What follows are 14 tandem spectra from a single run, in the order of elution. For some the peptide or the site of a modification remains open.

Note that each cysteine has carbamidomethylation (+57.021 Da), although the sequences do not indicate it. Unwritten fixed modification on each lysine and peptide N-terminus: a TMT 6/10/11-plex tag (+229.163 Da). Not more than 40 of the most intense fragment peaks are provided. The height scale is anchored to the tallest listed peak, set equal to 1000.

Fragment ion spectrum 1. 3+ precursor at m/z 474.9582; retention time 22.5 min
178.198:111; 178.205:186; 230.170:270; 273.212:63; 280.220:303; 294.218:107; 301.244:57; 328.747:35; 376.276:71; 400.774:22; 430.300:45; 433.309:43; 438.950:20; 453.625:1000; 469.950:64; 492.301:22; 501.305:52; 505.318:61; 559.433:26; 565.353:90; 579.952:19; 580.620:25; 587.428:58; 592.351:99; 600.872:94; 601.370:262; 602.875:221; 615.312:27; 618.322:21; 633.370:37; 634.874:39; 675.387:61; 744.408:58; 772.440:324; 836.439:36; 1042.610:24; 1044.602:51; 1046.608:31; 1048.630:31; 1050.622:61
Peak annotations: no ion series assigned
Potential peptides: no confident match
Measured neutral mass: 1421.853 Da

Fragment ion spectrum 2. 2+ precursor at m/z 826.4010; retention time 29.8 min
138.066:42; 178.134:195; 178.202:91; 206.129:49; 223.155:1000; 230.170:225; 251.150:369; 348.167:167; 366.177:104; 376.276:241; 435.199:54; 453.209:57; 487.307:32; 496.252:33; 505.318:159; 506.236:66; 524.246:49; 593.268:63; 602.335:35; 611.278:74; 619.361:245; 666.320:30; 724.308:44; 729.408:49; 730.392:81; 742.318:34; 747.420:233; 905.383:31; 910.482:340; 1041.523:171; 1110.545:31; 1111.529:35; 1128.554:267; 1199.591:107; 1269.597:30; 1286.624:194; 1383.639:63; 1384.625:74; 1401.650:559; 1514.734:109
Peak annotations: no ion series assigned
Potential peptides: no peptide assigned
Measured neutral mass: 1650.787 Da

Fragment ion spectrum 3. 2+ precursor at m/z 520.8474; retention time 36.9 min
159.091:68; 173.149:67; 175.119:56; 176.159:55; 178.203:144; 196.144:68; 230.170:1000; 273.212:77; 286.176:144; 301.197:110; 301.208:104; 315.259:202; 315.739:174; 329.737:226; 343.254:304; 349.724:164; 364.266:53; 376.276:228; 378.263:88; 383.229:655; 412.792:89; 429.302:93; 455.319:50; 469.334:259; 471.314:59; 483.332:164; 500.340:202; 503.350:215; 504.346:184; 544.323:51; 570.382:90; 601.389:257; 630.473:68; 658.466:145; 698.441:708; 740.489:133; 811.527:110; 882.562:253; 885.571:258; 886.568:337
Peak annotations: no ion series assigned
Potential peptides: no peptide assigned
Measured neutral mass: 1039.680 Da

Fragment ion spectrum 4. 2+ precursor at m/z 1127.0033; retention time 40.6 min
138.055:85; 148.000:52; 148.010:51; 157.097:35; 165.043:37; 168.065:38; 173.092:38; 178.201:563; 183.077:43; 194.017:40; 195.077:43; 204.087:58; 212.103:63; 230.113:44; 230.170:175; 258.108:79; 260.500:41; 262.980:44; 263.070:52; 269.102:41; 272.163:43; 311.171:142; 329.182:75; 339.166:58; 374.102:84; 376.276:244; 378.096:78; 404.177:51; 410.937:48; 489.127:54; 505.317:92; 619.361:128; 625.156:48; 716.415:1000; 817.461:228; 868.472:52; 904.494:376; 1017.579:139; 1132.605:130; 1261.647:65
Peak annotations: no ion series assigned
Potential peptides: unknown
Measured neutral mass: 2251.992 Da

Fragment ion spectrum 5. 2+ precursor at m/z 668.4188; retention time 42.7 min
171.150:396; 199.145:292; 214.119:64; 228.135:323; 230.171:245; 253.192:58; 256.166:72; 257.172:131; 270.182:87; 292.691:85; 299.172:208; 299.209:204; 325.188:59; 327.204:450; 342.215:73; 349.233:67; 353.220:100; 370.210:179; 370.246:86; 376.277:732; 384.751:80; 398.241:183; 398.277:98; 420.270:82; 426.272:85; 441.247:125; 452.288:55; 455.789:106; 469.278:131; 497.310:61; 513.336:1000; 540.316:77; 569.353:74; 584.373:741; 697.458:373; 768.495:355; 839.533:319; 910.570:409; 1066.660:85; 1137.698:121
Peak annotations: no ion series assigned
Potential peptides: unassigned
Measured neutral mass: 1334.823 Da

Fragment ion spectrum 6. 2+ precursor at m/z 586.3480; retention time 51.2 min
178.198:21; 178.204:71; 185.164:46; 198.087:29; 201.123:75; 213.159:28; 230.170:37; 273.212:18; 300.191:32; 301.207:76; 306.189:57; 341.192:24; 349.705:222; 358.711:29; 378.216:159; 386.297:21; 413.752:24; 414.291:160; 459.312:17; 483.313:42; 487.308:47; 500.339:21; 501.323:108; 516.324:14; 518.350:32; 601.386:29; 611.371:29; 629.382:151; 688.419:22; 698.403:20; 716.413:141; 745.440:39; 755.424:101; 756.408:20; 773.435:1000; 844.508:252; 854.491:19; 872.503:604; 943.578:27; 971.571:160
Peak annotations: no ion series assigned
Potential peptides: unidentified
Measured neutral mass: 1170.681 Da

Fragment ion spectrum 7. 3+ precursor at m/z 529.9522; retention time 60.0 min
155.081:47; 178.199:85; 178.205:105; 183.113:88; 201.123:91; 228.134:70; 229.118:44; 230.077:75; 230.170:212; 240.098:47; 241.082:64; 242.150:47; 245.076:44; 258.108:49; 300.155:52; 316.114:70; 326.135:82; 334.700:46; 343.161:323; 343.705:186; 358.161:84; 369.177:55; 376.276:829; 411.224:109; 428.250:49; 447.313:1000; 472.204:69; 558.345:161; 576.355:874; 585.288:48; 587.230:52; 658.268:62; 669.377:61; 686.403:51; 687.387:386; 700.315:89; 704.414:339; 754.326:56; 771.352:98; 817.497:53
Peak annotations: no ion series assigned
Potential peptides: unassigned
Measured neutral mass: 1586.835 Da

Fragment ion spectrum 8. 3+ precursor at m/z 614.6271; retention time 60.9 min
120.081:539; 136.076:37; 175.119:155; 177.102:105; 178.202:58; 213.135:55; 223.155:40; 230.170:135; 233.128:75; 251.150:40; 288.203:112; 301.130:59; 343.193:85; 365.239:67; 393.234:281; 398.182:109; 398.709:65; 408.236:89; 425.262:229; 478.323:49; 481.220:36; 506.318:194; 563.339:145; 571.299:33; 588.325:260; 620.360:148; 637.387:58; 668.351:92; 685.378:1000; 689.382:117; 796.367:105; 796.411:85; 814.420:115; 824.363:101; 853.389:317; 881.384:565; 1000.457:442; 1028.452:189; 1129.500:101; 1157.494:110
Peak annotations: no ion series assigned
Potential peptides: none found
Measured neutral mass: 1840.859 Da

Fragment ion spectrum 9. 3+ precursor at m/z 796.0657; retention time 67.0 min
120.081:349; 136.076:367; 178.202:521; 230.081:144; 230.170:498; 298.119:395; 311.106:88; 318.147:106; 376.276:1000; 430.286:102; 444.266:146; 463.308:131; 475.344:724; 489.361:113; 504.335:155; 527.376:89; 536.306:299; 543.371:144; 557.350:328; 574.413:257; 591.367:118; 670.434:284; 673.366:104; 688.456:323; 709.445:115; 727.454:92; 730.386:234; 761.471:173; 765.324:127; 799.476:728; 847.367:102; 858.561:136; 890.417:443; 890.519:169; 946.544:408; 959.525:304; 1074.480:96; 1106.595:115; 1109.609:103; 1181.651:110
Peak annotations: no ion series assigned
Potential peptides: none found
Measured neutral mass: 2385.175 Da

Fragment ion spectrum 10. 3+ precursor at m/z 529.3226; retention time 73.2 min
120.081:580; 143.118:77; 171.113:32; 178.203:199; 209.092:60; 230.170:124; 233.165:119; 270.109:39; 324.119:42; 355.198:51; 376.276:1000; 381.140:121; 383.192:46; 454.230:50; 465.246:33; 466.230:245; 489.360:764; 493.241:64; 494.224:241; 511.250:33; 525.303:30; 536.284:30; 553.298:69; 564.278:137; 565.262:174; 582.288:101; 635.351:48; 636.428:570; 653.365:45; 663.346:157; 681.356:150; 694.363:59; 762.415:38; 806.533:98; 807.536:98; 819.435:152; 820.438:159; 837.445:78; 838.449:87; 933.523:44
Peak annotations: no ion series assigned
Potential peptides: unknown
Measured neutral mass: 1584.946 Da

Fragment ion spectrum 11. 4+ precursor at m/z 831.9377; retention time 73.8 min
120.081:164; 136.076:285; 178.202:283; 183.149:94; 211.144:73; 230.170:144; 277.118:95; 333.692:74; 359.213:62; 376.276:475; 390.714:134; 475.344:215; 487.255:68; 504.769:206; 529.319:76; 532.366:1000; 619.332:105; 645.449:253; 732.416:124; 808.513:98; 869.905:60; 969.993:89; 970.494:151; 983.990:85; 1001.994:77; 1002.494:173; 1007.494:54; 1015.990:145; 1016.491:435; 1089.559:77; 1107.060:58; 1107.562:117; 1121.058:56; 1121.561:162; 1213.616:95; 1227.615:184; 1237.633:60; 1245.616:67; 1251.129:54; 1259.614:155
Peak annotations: no ion series assigned
Potential peptides: unassigned
Measured neutral mass: 3323.722 Da

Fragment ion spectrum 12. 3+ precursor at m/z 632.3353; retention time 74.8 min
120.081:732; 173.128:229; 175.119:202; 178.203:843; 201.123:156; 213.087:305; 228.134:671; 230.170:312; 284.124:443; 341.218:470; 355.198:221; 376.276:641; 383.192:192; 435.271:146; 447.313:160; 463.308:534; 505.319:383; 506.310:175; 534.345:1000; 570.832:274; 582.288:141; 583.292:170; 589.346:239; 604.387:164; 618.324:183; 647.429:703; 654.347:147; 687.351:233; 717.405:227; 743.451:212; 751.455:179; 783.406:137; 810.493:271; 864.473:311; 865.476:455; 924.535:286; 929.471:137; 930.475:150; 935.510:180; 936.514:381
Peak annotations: no ion series assigned
Potential peptides: unassigned
Measured neutral mass: 1893.984 Da

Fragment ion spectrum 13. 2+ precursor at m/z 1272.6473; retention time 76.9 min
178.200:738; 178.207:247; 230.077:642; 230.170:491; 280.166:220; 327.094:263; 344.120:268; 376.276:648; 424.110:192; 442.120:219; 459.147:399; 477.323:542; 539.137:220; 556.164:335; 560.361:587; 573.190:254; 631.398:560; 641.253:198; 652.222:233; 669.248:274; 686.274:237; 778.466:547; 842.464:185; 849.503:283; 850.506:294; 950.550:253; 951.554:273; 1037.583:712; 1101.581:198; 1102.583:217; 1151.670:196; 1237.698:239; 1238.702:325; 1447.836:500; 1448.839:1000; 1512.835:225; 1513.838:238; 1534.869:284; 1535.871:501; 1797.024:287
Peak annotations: no ion series assigned
Potential peptides: unassigned
Measured neutral mass: 2543.280 Da

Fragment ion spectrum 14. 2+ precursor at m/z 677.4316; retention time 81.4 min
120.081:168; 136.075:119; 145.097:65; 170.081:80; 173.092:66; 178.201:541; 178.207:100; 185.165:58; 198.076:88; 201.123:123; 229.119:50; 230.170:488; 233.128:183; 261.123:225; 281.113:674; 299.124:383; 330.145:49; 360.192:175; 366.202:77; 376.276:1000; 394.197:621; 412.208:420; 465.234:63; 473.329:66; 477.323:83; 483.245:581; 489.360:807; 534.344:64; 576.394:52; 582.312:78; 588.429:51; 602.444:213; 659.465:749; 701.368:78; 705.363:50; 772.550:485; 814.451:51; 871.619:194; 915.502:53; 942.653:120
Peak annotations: no ion series assigned
Potential peptides: not identified
Measured neutral mass: 1352.849 Da

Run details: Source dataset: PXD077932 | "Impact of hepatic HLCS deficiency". The sample material stems from Mus musculus. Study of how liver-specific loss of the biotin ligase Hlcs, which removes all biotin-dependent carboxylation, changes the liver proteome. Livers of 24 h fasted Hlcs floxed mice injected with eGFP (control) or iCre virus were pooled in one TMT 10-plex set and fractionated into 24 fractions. Recorded for this sample: run type: fraction series; material: liver; genotype: Hlcs floxed; time: 24 h fasted; tmt mix: eGFP-injected control and iCre-injected Hlcs liver knockout; fraction: 9. For digestion, trypsin was used. Fragmentation was carried out by HCD, with Orbitrap Fusion Lumos as the instrument.